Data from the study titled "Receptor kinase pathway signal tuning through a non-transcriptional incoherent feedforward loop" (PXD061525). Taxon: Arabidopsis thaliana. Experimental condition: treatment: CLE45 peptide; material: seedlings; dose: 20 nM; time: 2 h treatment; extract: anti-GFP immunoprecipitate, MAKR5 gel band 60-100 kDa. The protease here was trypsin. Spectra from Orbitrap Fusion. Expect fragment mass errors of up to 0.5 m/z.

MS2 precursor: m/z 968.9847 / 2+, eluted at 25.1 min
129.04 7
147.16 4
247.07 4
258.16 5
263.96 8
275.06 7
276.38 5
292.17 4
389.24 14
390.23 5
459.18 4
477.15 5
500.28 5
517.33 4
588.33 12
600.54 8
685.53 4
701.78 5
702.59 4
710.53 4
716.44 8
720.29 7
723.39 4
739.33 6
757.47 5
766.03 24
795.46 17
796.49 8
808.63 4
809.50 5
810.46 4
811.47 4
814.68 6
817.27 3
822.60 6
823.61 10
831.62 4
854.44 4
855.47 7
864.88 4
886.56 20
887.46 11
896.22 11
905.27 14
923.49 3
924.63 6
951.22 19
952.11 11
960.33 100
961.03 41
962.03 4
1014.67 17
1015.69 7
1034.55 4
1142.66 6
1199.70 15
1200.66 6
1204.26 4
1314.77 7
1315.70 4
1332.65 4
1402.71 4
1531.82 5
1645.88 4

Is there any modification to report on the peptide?
Negative.

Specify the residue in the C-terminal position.
K = lysine.

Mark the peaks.
y1+: 147.16
y3+: 389.24
y4+: 517.33
y5+: 588.33
y6+: 716.44
y8+: 886.56
y9+: 1014.67
y10+: 1142.66
y11+: 1199.70
y11++: 600.54
y12+: 1314.77
y15+: 1645.88
y15++: 823.61
b2+: 292.17
b7+: 795.46
b8+: 923.49
y1-H2O+: 129.04
y2-H2O+: 258.16
y4-NH3+: 500.28
y7-H2O+: 811.47
b2-NH3+: 275.06
b4-NH3+: 477.15
b6-H2O+: 720.29
b9-NH3+: 1034.55
b12-NH3+: 1332.65
b13-H2O+: 1402.71
b14-NH3+: 1531.82
y14++ or b14-H2O++: 766.03
y16-H2O++ or b16++: 896.22
y16++ or b8-H2O+: 905.27
parent-H2O++: 960.33
b7+ isotope: 796.49
y8+ isotope: 887.46
y9+ isotope: 1015.69
y11+ isotope: 1200.66
y12+ isotope: 1315.70

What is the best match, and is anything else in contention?
QYDSEDGKKGIQAQLEK
Confidence in the match: almost certain
Next best: -